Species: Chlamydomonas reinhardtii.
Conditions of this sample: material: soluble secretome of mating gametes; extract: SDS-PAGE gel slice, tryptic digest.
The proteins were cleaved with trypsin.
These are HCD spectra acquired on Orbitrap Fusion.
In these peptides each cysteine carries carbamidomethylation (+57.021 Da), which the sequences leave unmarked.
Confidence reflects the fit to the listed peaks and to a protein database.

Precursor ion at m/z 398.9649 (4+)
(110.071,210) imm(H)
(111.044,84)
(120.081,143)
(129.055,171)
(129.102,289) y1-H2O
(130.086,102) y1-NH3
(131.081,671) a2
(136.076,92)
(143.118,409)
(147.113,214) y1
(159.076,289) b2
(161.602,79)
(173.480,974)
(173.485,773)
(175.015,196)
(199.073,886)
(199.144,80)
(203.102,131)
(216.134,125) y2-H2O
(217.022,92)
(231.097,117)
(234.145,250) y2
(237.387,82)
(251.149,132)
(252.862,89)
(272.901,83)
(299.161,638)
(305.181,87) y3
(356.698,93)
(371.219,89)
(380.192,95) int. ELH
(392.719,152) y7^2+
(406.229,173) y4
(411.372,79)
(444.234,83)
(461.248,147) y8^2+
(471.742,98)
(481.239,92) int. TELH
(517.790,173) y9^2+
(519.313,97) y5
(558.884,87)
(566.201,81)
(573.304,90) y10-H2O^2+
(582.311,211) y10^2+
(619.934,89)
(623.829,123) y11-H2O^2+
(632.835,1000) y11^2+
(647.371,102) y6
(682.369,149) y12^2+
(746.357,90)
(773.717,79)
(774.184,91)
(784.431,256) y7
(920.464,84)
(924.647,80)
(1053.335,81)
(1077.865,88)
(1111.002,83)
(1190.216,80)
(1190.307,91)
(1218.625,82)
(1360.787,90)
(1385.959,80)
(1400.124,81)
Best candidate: ASAVTELHHQLTASK
P(correct): 99%
Modifications: none; Formula: C68H113N21O23; Theoretical neutral mass: 1591.8318 Da; Matched intensity: 42%; Bond coverage: 13 of 14; Protein: Fe-assimilating protein 1 (h43, Q9LD42); Residues: 301-315